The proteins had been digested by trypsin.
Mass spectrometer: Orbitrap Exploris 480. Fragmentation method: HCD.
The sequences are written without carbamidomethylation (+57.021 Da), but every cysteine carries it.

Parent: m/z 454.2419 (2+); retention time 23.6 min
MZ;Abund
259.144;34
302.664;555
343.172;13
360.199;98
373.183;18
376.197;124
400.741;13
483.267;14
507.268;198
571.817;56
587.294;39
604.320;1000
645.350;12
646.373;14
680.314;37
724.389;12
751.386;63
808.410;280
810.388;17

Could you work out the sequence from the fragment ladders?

A neutral mass of 906.469 Da follows from the precursor at m/z 454.2419 with charge 2+.

y ladder, starting at 19.018 for water plus a proton, read from the C-terminus:
y(n) 360.199: +341.181 = a gap, not read here
y(n) 507.268: +147.069 = F
y(n) 604.320: +97.052 = P
y(n) 751.386: +147.066 = F
y(n) 808.410: +57.024 = G
What is left from the last y ion to MH+: 99.07 = V

Together the steps give VGFPF[341.181], with each open stretch written as its mass.

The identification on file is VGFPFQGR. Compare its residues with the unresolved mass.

QGR weighs 341.181, for the gap of 341.181.
The peptide's calculated mass is 906.471 Da.

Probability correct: 99%
Fragment assignments: 302.664 y5 2+; 343.172 y3-NH3; 360.199 y3; 376.197 y6 2+; 507.268 y4; 587.294 y5-NH3; 604.320 y5; 751.386 y6; 808.410 y7